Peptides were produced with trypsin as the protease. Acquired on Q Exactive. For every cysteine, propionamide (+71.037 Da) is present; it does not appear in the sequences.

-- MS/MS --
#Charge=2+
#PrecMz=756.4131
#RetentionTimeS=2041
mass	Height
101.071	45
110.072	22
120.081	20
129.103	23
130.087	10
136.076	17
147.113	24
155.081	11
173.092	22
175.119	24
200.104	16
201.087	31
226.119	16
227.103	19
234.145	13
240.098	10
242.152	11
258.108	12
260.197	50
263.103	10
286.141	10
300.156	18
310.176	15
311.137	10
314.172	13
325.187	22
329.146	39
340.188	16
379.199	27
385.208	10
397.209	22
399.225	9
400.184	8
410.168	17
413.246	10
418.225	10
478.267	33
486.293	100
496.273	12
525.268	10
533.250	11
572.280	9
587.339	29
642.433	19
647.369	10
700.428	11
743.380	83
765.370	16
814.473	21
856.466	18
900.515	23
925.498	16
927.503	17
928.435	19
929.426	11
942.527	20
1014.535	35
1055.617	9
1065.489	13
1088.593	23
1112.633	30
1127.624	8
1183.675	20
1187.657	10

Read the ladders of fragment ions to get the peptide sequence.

The uncharged mass of the precursor at m/z 756.4131 (2+) is 1510.812 Da.

y series, C-terminal end first, starting from the mass of water plus a proton (19.018):
y1 147.113: +128.095 = K
y2 260.197: +113.084 = L/I
y4 486.293: +226.096 = a gap that may be E + P (this step gives no order)
y5 587.339: +101.046 = T
y6 700.428: +113.089 = L/I
y7 814.473: +114.045 = N
y8 942.527: +128.054 = Q
y9 1055.617: +113.090 = L/I
y10 1112.633: +57.016 = G
y11 1183.675: +71.042 = A
The whole peptide (MH+) lies 328.14 above the last y ion, matching a gap of unknown composition

Take a proton (1.007) as the start and read the b series from the N-terminus:
b2 201.087: +200.080 = a gap that may be A + E (this step gives no order)
b3 329.146: +128.059 = Q
b4 400.184: +71.038 = A

The steps fix [gap 200.080]QAGLQNLT[gap 226.096]LK, where a mass stands for residues that they leave open. Any L could be I.

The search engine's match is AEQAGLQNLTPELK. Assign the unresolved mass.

200.080: AE, 200.080 by calculation
226.096: PE, 226.095 by calculation
The peptide's calculated mass is 1510.799 Da.

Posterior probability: 90%
Fragment matches: {"147.113": "y1+", "260.197": "y2+", "486.293": "y4+", "587.339": "y5+", "700.428": "y6+", "814.473": "y7+", "942.527": "y8+", "1055.617": "y9+", "1112.633": "y10+", "1183.675": "y11+", "201.087": "b2+", "329.146": "b3+", "400.184": "b4+", "129.103": "y1-H2O+", "130.087": "y1-NH3+", "399.225": "y7-NH3++", "925.498": "y8-NH3+", "647.369": "y12-H2O++", "311.137": "b3-H2O+", "173.092": "a2+", "242.152": "int AGL", "340.188": "int PEL", "101.071": "imm Q"}
Likely also present: VPQVSTPTLVEVSR (2+, m/z 756.43): y1+ 175.119, b3+ 325.187, y8+ 900.515, y10+ 1088.593, y11+ 1187.657